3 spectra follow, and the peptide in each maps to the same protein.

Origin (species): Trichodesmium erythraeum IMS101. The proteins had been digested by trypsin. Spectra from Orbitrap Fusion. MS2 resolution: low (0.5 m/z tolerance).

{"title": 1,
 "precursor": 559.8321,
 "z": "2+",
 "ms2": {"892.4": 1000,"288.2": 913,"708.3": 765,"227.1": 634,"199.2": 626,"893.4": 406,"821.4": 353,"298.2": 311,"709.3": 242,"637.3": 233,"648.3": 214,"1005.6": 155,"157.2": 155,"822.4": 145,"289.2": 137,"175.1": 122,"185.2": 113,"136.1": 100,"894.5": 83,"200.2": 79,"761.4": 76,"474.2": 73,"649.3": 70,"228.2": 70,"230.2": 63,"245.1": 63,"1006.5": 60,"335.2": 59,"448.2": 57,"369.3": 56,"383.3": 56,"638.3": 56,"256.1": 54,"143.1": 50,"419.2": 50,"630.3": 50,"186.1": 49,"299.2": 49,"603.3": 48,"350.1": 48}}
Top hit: ILAIAYADIR, probability 99%
Assigned peaks:
- 892.4: y8
- 288.2: y2
- 708.3: y6
- 227.1: b2
- 199.2: a2
- 893.4: y8 iso1
- 821.4: y7
- 298.2: b3
- 709.3: y6 iso1
- 637.3: y5
- 1005.6: y9
- 157.2: y1-H2O
- 822.4: y7 iso1
- 175.1: y1
- 136.1: Imm-Y
- 474.2: y4
- 1006.5: y9 iso1
- 383.3: a4
- 638.3: y5 iso1

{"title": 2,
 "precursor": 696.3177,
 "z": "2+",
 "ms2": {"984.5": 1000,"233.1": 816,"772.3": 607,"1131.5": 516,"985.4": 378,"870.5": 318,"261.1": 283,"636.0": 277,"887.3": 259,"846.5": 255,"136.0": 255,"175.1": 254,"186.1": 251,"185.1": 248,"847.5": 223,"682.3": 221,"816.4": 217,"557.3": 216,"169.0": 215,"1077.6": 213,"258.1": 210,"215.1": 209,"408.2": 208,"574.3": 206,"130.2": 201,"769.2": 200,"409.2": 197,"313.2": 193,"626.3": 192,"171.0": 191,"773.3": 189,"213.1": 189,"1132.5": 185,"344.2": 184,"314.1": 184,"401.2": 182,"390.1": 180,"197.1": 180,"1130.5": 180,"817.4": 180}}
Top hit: M[Oxidation]IFPDFSEFSR, probability 99%
Assigned peaks:
- 984.5: y8
- 233.1: a2
- 772.3: y6
- 1131.5: y9
- 985.4: y8 iso1
- 261.1: b2
- 887.3: y7
- 175.1: y1
- 408.2: b3
- 409.2: y3
- 313.2: y5^2
- 773.3: y6 iso1
- 1132.5: y9 iso1
- 390.1: b3-H2O
- 1130.5: b9

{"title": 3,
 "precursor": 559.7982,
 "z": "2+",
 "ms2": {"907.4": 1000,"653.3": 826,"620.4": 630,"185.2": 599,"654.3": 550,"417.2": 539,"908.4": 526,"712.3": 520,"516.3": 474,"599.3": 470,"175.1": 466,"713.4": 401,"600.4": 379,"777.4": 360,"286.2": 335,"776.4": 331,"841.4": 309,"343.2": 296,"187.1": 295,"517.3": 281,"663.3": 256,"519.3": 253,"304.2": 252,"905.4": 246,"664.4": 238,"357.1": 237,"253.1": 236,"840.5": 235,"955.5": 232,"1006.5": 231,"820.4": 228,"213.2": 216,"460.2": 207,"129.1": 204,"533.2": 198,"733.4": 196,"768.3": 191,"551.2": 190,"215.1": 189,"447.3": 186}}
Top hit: VDQLM[Oxidation]VIER, probability 99%
Assigned peaks:
- 417.2: y3
- 516.3: y4
- 175.1: y1
- 286.2: y2-H2O
- 776.4: y6
- 343.2: b3
- 187.1: a2
- 663.3: y5
- 304.2: y2
- 215.1: b2

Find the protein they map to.
Anthranilate synthase component 1 (trpE, Q10Y36).

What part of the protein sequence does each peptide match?
MIFPDFSEFSR (1-11), ILAIAYADIR (168-177), VDQLMVIER (374-382).

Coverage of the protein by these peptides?
30 of 511 residues; coverage 6%.